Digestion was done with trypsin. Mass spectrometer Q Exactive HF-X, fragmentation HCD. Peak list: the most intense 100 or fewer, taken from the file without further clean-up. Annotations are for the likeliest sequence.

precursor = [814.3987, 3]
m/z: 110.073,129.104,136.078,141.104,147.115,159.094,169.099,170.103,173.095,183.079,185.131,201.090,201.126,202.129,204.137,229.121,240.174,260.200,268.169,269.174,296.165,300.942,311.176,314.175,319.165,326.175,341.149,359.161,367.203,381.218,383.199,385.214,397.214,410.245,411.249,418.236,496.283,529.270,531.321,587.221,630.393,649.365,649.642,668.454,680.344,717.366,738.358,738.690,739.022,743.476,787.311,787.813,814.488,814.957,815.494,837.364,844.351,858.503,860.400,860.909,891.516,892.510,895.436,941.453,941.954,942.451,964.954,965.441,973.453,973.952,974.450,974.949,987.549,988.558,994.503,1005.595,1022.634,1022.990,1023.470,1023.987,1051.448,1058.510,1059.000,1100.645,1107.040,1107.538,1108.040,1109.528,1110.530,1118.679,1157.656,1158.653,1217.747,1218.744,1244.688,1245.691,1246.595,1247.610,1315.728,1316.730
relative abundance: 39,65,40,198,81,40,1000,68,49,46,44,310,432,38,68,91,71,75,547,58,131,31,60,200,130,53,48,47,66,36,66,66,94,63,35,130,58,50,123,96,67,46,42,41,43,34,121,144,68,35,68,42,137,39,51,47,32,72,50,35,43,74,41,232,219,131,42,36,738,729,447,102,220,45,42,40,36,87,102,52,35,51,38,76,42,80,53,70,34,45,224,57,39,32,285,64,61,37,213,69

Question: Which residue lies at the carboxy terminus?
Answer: It is lysine (K).

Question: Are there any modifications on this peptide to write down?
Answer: Yes, the peptide carries oxidation on M18.

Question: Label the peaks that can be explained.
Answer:
147.115 y1
260.200 y2
649.365 y5
895.436 y7
994.503 y8
1109.528 y9
1246.595 y10
680.344 y11²⁺
860.400 y14²⁺
973.453 y16²⁺
1022.990 y17²⁺
1058.510 y18²⁺
1107.040 y19²⁺
738.358 y19³⁺
229.121 b2
326.175 b3
397.214 b4
496.283 b5
129.104 y1-H2O
941.453 y16-CH4SO²⁺
201.126 a2
268.169 int(PAV)
341.149 int(PEN)
587.221 int(PENMD)
110.073 imm H
202.129 a2+i
269.174 int(PAV)+i
738.690 y19³⁺+i
739.022 y19³⁺+2i
860.909 y14²⁺+i
941.954 y16-CH4SO²⁺+i
942.451 y16-CH4SO²⁺+2i
973.952 y16²⁺+i
974.450 y16²⁺+2i
974.949 y16²⁺+3i
1107.538 y19²⁺+i
1108.040 y19²⁺+2i
1110.530 y9+i

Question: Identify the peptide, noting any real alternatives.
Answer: DIPAVPENMDLHDVMDEM(ox)IIK
Assignment confidence: very likely, 90%
Other contenders: DIPAVPENMDLHDVM(ox)DEMIIK (long shot, 5%)
Same sequence; the site is what is uncertain.
Probably co-isolated: EAIASGIEDIVIVDGK/2 at m/z 814.95, with b2 201.090, y2 204.137, b3 314.175, y3 319.165, b4 385.214, y4 418.236, b6 529.270, y5 531.321, y6 630.393, y7 743.476, y8 858.503, y9 987.549, y11 1157.656, y12 1244.688, y13 1315.728